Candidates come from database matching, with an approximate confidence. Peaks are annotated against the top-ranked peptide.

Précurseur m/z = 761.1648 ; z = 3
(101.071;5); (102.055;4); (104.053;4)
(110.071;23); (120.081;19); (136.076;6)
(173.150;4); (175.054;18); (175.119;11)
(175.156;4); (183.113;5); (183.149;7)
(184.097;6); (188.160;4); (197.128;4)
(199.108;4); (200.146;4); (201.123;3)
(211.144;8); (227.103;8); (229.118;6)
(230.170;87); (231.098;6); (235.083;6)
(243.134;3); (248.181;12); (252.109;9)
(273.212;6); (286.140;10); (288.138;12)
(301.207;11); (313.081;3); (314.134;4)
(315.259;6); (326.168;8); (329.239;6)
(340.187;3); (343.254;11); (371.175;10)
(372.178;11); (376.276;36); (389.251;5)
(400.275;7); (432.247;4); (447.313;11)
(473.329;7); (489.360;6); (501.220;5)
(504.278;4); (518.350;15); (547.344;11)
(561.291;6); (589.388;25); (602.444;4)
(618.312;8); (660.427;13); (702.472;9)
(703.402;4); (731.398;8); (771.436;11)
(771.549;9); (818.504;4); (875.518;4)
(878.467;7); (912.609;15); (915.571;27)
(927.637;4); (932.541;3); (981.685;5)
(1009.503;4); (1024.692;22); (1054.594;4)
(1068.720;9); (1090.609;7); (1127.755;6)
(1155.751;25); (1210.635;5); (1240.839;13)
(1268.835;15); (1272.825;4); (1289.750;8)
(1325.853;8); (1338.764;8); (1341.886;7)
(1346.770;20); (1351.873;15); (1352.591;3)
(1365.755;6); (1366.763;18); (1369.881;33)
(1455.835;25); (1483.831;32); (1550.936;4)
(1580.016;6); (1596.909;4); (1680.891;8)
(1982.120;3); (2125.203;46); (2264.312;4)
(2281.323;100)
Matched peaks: cleaved tag = 230.170 | a1 = 315.259 | b1 = 343.254 | y1 = 376.276 | y2 = 447.313 | y3 = 518.350 | y4 = 589.388 | y5 = 702.472 | b3 = 771.549 | y7 = 912.609 | b5 = 981.685 | b6 = 1068.720 | a7 = 1127.755 | b7 = 1155.751 | a8 = 1240.839 | b8 = 1268.835 | a9 = 1341.886 | b9-H2O = 1351.873 | b9 = 1369.881 | b11 = 1580.016
Interpretation: (+229.16)-IAK(+229.16)PLSSLTPLIAAAK(+229.16) - 0.99
Monoisotopic mass: 2280.4753 Da
Error: -1.2 ppm
Share of listed intensity explained: 32%
Cleavages seen: 12 of 15
Protein: Serine/threonine-protein kinase PAK 1 (PAK1, Q13153)
Position in protein: 523-538
Species: Homo sapiens
Order not fixed by the main ion series: A2-K3, P4-L5, P10-L11

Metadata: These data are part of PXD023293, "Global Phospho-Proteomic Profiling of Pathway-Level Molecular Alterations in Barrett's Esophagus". Material from Homo sapiens was analysed. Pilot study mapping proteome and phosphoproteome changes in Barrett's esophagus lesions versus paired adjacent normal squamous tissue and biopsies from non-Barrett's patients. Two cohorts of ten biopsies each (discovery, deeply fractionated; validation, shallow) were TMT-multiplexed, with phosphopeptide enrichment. Conditions of this sample: material: esophageal biopsy; multiplexed: Barrett's esophagus, paired adjacent normal and non-Barrett's control biopsies. Digestion enzyme: trypsin. Note that the instrument was Q Exactive HF-X. Fragments with a clear isotope pattern were recalculated as singly charged ions.